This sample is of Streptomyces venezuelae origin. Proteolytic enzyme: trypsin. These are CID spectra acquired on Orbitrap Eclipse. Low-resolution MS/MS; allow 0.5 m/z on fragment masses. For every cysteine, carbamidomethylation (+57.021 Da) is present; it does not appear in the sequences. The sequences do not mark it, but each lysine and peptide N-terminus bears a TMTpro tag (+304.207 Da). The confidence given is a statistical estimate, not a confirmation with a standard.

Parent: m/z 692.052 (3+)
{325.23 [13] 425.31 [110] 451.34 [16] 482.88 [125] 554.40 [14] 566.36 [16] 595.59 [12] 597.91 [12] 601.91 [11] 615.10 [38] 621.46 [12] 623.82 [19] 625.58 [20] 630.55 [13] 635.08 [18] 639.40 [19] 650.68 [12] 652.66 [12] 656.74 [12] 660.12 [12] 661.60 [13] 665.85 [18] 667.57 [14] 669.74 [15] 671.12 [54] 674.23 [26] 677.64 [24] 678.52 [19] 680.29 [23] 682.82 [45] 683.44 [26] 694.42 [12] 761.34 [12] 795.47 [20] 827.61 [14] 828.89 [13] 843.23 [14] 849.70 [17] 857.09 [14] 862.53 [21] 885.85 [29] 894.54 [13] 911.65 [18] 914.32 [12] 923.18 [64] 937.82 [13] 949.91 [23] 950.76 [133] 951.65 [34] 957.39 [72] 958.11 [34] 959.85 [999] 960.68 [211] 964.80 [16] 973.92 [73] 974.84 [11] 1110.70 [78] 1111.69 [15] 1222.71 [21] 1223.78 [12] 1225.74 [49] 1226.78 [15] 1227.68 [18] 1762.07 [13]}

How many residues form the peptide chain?
The peptide has 13 residues.

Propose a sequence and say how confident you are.
GGFTQVTDDLKER 99%

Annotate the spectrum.
- 425.31: y4++
- 482.88: y5++
- 795.47: b5+
- 950.76: b12++
- 1110.70: b8+
- 1111.69: b8+ isotope
- 1225.74: b9+
- 1226.78: b9+ isotope

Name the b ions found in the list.
b5, b8, b9 and b12.

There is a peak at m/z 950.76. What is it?
Assignment for m/z 950.76: b12++, i.e. the first 12 residues (GGFTQVTDDLKE), charge 2+.

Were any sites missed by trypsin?
1; cleavage was missed after K11.